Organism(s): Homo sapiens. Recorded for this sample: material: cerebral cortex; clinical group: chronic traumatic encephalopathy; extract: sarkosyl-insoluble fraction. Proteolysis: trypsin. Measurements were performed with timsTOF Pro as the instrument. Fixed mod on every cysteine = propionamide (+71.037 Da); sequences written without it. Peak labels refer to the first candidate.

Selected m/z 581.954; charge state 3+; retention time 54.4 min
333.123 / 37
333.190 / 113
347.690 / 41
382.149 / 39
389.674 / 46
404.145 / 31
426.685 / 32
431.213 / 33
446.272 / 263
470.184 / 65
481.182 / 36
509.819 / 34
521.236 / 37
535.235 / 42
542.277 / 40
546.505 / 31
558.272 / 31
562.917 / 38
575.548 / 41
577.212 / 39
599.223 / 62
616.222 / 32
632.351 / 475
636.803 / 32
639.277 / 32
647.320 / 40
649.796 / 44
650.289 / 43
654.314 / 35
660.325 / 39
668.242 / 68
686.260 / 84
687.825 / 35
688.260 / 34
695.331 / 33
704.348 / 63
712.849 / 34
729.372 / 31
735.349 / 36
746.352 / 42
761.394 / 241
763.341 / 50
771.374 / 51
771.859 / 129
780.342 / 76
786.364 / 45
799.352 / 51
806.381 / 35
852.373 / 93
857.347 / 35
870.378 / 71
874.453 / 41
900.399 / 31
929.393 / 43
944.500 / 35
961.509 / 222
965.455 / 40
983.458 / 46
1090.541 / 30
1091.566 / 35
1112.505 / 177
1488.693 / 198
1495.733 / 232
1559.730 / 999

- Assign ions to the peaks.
  333.190 -> y3, 446.272 -> y4, 632.351 -> y5, 761.394 -> y6, 961.509 -> y8, 687.825 -> y11++, 1488.693 -> y12, 1559.730 -> y13, 558.272 -> y14+++, 870.378 -> b8, 983.458 -> b9, 1112.505 -> b10, 649.796 -> b11++, 1495.733 -> y13-CH4SO, 771.859 -> y13-NH3++, 806.381 -> b8-CH4SO, 852.373 -> b8-H2O, 426.685 -> b8-H2O++, 965.455 -> b9-H2O, 333.123 -> internal-ANM[Oxidation], 470.184 -> internal-ANM[Oxidation]H

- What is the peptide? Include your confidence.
  ALANM[Oxidation]HESLEWLASR - high